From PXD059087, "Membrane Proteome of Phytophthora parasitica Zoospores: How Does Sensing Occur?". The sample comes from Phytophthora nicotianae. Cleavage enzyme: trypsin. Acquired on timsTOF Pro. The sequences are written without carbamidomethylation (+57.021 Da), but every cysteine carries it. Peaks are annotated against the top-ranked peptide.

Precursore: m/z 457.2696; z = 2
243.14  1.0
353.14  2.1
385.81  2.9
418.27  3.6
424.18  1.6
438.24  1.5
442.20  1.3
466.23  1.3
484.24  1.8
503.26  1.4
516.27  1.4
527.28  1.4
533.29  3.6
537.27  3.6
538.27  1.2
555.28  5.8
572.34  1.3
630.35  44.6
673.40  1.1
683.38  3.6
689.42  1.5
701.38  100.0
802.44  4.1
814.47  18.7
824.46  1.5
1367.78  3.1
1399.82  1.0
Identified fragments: 418.27 (y_4) | 533.29 (y_5) | 630.35 (y_6) | 701.38 (y_7) | 814.47 (y_8) | 516.27 (y_5-NH3) | 683.38 (y_7-H2O) | 484.24 (int PDASL)
Top hit: VIAPDASLK (99%)
Calculated monoisotopic mass: 912.5280 Da
Precursor error: -3.7 ppm
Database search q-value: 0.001
Precursor neutral mass: 912.525 Da
Residues the ladder does not order: A6-K9